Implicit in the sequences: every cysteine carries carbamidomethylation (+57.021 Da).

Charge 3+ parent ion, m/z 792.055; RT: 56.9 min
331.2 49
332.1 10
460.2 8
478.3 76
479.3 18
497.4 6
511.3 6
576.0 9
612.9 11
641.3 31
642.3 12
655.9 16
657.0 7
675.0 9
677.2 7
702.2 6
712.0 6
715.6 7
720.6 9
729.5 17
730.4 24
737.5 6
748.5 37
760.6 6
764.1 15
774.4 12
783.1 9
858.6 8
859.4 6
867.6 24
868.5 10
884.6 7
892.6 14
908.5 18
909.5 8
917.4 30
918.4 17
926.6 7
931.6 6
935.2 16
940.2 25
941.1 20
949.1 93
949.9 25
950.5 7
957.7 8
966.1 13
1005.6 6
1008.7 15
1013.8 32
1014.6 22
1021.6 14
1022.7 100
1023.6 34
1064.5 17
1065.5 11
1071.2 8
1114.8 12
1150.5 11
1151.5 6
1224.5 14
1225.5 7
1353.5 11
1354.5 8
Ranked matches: {"ISEHLTNLLECFEFYFPSK": 0.99}
Mods: only the fixed ones
Calculated monoisotopic mass: 2373.1351 Da
Backbone bonds with an ion: 10 of 18
Measured neutral mass: 2373.143 Da
Order not shown by the fragments: I1-L8, E13-F14
Peaks accounted for: [(331.2, "y3"), (460.2, "y4-H2O"), (478.3, "y4"), (479.3, "y4 13C"), (511.3, "b9²⁺"), (576.0, "b10²⁺"), (612.9, "y9²⁺"), (641.3, "y5"), (642.3, "y5 13C"), (655.9, "b11²⁺"), (677.2, "y10²⁺"), (729.5, "b12²⁺"), (858.6, "b14-H2O²⁺"), (867.6, "b14²⁺"), (908.5, "b8"), (909.5, "b8 13C"), (917.4, "y7"), (918.4, "y7 13C"), (949.1, "b15²⁺"), (1021.6, "b9"), (1022.7, "b16²⁺ or y16²⁺"), (1064.5, "y8"), (1065.5, "y8 13C"), (1071.2, "b17²⁺"), (1114.8, "b18²⁺"), (1150.5, "b10"), (1151.5, "b10 13C"), (1224.5, "y9"), (1225.5, "y9 13C"), (1353.5, "y10"), (1354.5, "y10 13C")]

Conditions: Experimental condition: run type: standard; material: synthetic tryptic peptide pool. Acquisition details: instrument Orbitrap Fusion ETD, fragmentation CID. Fragment m/z values are accurate only to about 0.5. The sample consists of synthetic peptides.